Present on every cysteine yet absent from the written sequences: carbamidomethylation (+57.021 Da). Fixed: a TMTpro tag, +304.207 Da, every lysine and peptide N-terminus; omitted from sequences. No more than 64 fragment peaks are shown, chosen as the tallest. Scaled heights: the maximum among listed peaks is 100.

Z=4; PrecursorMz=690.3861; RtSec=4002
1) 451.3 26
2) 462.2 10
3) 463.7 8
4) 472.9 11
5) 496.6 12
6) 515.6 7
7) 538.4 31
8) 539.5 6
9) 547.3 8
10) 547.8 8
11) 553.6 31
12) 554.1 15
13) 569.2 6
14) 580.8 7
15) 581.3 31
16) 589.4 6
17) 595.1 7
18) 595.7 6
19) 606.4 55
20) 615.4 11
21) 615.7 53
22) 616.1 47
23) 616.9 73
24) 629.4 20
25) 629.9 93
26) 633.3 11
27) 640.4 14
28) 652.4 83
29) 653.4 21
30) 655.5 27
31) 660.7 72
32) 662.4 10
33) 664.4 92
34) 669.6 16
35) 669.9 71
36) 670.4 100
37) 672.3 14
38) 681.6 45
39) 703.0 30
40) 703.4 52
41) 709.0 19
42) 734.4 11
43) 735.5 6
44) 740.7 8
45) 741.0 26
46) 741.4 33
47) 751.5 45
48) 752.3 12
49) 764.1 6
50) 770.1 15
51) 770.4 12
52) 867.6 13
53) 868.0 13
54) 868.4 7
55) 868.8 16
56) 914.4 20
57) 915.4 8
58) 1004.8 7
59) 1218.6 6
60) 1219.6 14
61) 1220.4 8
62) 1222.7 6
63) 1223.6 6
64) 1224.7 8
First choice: AKDVAWHAGNWYVNSK [99%]
Mods: only the fixed ones
Elemental formula: C109[13C]21H195N27[15N]6O32
Intensity explained: 37%
Protein match: N-acetylmuramoyl-L-alanine amidase (KY5_7686c, A0A291QMJ0)
Organism: Streptomyces formicae
Fragment ions: 451.3 -> y1; 538.4 -> y2; 539.5 -> y2 M+1; 547.3 -> b5²⁺; 553.6 -> b10³⁺; 615.7 -> b11³⁺; 640.4 -> b6²⁺; 652.4 -> y3; 653.4 -> y3 M+1; 670.4 -> b12³⁺; 672.3 -> y9²⁺; 703.4 -> b13³⁺; 709.0 -> b7²⁺; 734.4 -> y4-NH3; 740.7 -> y10²⁺; 741.4 -> b14³⁺; 751.5 -> y4; 752.3 -> y4 M+1; 770.1 -> b15³⁺

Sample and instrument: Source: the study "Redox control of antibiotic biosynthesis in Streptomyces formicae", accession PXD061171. The sample derives from Streptomyces formicae. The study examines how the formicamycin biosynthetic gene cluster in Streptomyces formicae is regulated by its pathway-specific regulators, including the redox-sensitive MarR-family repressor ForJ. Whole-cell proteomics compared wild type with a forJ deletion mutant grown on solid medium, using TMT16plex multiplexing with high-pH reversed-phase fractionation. Sample conditions: material: whole-cell biomass; medium: SFM agar; time: 5 days growth. Peptides were generated by digestion with trypsin. Acquisition: CID on Orbitrap Eclipse. Fragment tolerance: 0.5 m/z.